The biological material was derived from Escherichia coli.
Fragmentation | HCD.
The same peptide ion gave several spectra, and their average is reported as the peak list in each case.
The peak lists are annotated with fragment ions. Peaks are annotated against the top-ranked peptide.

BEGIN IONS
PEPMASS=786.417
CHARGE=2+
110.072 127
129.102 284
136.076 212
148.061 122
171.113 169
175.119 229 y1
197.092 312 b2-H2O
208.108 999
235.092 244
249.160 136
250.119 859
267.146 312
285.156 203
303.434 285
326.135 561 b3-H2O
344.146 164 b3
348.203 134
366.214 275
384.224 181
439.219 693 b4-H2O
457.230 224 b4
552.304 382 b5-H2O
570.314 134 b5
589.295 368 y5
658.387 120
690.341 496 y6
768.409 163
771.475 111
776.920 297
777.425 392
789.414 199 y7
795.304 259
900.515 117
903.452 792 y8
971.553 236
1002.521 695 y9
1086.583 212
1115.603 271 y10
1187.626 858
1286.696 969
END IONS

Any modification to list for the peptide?
Yes. To report: acetylation on the N-terminus.

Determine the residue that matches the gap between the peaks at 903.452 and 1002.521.
Gap 99.069: valine (V), residue mass 99.068.

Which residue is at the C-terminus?
Arginine, written R.

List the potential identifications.
(+42.01)-TAELLVNVTPSETR (confidence 99%)